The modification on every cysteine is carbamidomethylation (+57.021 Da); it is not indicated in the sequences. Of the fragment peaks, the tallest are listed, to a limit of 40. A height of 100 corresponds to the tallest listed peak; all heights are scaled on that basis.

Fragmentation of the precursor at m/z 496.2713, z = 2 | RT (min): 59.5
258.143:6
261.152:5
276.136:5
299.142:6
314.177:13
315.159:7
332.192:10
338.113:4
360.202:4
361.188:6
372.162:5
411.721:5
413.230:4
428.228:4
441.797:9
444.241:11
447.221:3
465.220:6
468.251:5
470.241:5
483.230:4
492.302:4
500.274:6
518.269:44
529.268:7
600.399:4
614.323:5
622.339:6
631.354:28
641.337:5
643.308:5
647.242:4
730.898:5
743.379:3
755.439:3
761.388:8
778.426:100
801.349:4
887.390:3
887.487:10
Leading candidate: NVFLWQGK (confidence 0.99)
Mods: none
Chemical formula: C48H70N12O11
Precursor error: -0.7 ppm
Backbone bonds with an ion: 4 of 7
Protein: Biosynthetic peptidoglycan transglycosylase (mtgA, A0A1M5TH98)
Position in protein: 146-153
Organism: Flavobacterium johnsoniae
Neutral mass: 990.528 Da
Stretches of unproven order: N1-V2, Q6-K8
Interpreted peaks:
258.143:6 = unassigned
261.152:5 = unassigned
276.136:5 = unassigned
299.142:6 = unassigned
314.177:13 = unassigned
315.159:7 = unassigned
332.192:10 = y3
338.113:4 = unassigned
360.202:4 = unassigned
361.188:6 = b3
372.162:5 = unassigned
411.721:5 = unassigned
413.230:4 = unassigned
428.228:4 = int LWQ
441.797:9 = unassigned
444.241:11 = unassigned
447.221:3 = unassigned
465.220:6 = unassigned
468.251:5 = unassigned
470.241:5 = unassigned
483.230:4 = unassigned
492.302:4 = unassigned
500.274:6 = unassigned
518.269:44 = y4
529.268:7 = unassigned
600.399:4 = unassigned
614.323:5 = y5-NH3
622.339:6 = unassigned
631.354:28 = y5
641.337:5 = unassigned
643.308:5 = unassigned
647.242:4 = unassigned
730.898:5 = unassigned
743.379:3 = unassigned
755.439:3 = unassigned
761.388:8 = y6-NH3
778.426:100 = y6
801.349:4 = unassigned
887.390:3 = unassigned
887.487:10 = unassigned

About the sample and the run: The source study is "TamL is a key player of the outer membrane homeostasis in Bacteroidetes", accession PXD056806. The sample derives from Flavobacterium johnsoniae. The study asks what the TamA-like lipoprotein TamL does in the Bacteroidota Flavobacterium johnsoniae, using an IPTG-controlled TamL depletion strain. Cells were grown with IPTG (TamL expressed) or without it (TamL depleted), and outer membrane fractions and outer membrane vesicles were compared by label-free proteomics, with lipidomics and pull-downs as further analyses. Protease used: trypsin. Data were collected on timsTOF Pro.